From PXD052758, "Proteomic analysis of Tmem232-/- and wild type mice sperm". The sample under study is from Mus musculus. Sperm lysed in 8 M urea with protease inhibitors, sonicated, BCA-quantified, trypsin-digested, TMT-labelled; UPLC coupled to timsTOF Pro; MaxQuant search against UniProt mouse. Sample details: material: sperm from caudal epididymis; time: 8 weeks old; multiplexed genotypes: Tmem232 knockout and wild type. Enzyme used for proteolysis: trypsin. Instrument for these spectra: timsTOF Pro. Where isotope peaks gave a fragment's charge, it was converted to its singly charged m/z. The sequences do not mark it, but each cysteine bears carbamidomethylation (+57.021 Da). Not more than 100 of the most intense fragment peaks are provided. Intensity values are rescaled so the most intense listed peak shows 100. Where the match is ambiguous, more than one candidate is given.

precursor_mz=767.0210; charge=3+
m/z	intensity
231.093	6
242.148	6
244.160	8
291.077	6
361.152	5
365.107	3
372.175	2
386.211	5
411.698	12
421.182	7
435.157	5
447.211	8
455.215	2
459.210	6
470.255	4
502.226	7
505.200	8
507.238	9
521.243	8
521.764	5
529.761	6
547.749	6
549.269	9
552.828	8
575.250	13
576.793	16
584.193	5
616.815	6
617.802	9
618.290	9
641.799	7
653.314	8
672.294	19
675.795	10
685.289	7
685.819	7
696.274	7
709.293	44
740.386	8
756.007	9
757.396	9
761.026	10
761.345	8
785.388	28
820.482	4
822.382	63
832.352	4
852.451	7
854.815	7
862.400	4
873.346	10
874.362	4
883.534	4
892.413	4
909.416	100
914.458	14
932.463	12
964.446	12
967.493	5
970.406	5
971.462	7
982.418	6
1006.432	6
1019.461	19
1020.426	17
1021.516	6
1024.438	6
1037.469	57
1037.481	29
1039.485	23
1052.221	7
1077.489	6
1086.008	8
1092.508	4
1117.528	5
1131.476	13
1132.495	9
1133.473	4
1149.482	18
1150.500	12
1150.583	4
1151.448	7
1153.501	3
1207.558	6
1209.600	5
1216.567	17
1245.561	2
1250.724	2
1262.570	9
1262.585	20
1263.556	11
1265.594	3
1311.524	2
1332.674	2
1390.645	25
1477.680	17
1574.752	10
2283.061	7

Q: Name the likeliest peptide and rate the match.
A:
1) EEIYHIFCGIQSLCCLEK | 0.99

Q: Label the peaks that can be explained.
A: 242.148 is int. IQ; 361.152 is int. SLC; 372.175 is b3; 411.698 is y6 2+; 455.215 is y7 2+; 549.269 is y4; 575.250 is b9 2+; 672.294 is b5; 675.795 is y11-NH3 2+; 709.293 is y5; 761.026 is precursor-H2O 3+; 761.345 is precursor-NH3 3+; 785.388 is b6; 822.382 is y6; 909.416 is y7; 914.458 is b7-H2O; 932.463 is b7; 964.446 is y15 2+; 1019.461 is y8-H2O; 1037.481 is y8; 1131.476 is b9-H2O; 1149.482 is b9; 1207.558 is y10; 1262.585 is b10; 1390.645 is b11; 1477.680 is b12

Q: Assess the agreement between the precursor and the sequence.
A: We calculate m/z 767.0234, so the error is -3.1 ppm.

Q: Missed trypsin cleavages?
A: There are none.

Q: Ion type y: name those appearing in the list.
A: y4, y5, y6, y7, y8, y10 and y15.